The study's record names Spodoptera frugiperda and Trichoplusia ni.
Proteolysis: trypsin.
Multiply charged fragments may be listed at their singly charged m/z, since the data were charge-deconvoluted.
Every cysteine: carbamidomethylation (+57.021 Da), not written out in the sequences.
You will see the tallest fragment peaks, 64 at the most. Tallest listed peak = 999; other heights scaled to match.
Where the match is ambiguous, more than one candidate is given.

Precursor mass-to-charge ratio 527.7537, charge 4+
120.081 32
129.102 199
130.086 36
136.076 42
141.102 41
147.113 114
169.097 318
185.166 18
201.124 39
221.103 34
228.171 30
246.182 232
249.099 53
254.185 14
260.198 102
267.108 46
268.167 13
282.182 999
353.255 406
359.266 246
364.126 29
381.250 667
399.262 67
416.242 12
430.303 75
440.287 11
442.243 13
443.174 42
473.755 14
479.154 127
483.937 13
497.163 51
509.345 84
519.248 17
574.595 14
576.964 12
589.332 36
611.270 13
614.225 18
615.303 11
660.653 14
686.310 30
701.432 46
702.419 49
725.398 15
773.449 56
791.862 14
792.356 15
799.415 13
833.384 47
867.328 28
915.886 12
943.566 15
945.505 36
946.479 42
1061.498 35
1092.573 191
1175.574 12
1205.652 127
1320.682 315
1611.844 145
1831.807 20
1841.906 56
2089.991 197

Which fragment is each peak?
| m/z | ion |
|---|---|
| 147.113 | y1 |
| 260.198 | y2 |
| 701.432 | y6 |
| 945.505 | y8 |
| 1092.573 | y9 |
| 1205.652 | y10 |
| 1320.682 | y11 |
| 1611.844 | y13 |
| 1841.906 | y15 |
| 267.108 | b2 |
| 497.163 | b4 |
| 129.102 | y1-H2O |
| 130.086 | y1-NH3 |
| 249.099 | b2-H2O |
| 364.126 | b3-H2O |
| 479.154 | b4-H2O |
| 443.174 | b7-H2O++ |
| 442.243 | EVRG internal |
| 120.081 | immonium F |
| 136.076 | immonium Y |

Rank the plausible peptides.
EHDDYKDLFDEVRGEIK
Reliability: 0.99
Could also be: nothing close